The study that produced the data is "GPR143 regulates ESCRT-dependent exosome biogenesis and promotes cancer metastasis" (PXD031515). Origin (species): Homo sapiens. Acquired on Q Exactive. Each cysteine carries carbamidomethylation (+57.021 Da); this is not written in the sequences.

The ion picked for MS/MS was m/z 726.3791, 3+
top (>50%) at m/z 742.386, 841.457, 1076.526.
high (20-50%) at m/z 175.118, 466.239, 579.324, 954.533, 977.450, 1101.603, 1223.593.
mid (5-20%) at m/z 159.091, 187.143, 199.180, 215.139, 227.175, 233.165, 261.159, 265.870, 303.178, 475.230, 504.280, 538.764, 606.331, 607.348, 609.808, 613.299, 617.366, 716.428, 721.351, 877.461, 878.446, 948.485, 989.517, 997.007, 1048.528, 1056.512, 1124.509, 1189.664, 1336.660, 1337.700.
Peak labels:
m/z 175.118: y1 +R
m/z 303.178: y2 +Q
m/z 466.239: y3 +Y
m/z 579.324: y4 +L
m/z 742.386: y5 +Y
m/z 841.457: y6 +V
m/z 954.533: y7 +L
m/z 1101.603: y8 +F
m/z 997.007: y15++
m/z 977.450: b8
m/z 1076.526: b9 +V
m/z 538.764: b9++
m/z 1223.593: b10 +F
m/z 1336.660: b11 +L
m/z 1048.528: a9
m/z 233.165: int FL-CO
m/z 261.159: int FL
Assignment: LACFRDDVVFLVYLYQR (99%)
Formula: C102H153N25O26S; Calculated mass: 2176.1139 Da; Precursor error: +0.7 ppm; From protein: Lipid scramblase CLPTM1L (CLPTM1L, Q96KA5); Location: 494-510; Observed mass: 2176.115 Da; Order not shown by the fragments: L1-A2, C3-V8